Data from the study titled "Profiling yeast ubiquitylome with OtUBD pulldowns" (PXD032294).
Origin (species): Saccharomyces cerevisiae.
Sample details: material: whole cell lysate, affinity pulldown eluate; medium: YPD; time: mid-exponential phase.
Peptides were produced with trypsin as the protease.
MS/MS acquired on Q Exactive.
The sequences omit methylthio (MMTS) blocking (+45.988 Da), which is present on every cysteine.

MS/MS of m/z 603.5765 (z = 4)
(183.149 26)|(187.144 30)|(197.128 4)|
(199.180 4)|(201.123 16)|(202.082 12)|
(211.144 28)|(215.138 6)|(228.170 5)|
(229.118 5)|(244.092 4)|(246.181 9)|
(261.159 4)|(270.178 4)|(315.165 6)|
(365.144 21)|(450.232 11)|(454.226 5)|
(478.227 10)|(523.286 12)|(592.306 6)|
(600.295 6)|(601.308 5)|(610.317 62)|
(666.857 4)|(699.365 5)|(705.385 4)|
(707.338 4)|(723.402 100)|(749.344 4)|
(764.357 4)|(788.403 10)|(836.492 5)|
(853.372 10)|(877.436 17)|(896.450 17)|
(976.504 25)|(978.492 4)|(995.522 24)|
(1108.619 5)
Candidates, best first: {"KVSNYDGLVKDINEILSNYVK": "almost certain"}
Mods: none
Chemical formula: C108H175N27O35
Calculated mass: 2410.2744 Da
Precursor mass error: +1.0 ppm
Bonds covered: 12 of 20
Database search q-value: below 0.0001
Protein match: Methionine--tRNA ligase, cytoplasmic (MES1, P00958)
Position in protein: 608-628
Protein's organism: Saccharomyces cerevisiae
Neutral mass: 2410.277 Da
Peak annotations: 723.402: y6, 610.317: y5, 211.144: b2-NH3, 976.504: b9, 365.144: int SNY, 877.436: b8, 201.123: int LS, 202.082: int SN, 523.286: y4, 478.227: int LSNY, 788.403: b14^2, 246.181: y2, 592.306: b5, 315.165: int LSN, 836.492: y7, 601.308: b11-H2O^2, 228.170: b2, 229.118: int DI, 244.092: int NE, 764.357: b7, 707.338: b6, 270.178: int GLV, 666.857: b12^2, 705.385: y6-H2O